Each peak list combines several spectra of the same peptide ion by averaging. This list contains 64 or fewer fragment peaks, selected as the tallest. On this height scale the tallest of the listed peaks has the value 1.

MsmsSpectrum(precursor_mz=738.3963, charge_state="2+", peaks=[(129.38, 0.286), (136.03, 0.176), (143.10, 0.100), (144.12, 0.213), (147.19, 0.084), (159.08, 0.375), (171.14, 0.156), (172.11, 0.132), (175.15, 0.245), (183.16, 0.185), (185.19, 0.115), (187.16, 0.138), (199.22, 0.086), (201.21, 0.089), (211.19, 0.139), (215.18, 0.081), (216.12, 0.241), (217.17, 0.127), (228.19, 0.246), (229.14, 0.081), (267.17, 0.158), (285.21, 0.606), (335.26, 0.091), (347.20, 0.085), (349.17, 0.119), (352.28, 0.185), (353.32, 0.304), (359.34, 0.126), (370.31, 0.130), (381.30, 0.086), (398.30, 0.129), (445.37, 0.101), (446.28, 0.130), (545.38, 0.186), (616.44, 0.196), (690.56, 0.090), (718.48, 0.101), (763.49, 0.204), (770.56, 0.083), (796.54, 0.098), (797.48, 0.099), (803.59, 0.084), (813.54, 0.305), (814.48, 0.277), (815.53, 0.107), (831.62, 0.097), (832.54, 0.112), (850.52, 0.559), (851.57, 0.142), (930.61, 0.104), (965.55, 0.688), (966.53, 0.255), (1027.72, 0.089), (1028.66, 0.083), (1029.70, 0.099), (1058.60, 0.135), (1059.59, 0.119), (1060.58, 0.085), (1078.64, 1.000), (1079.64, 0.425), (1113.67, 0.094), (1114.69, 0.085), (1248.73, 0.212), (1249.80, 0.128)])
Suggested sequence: LNGIIDSFAGEALR
Confidence in the match: near certain, 99%
Other contenders: nothing close
Molecular formula: C65H106N18O21
Calculated mass: 1474.7780 Da
Explained intensity: 50%
Bonds covered: 10 of 13
Residues whose order the peaks leave open: L1-N2, G10-E11, A12-L13
Matched peaks:
ion	m/z
y1	175.15
b2-NH3	211.19
b2	228.19
b3-H2O	267.17
b3	285.21
y3	359.34
a4	370.31
b4-NH3	381.30
b4	398.30
y5	545.38
y6	616.44
y7	763.49
y8-H2O or a8	832.54
y8	850.52
y8+i	851.57
y9	965.55
y9+i	966.53
y10	1078.64
y10+i	1079.64
y12	1248.73
y12+i	1249.80

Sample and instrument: Derived from Zea mays. Frag. method: HCD. Fragment tolerance: 0.5 m/z.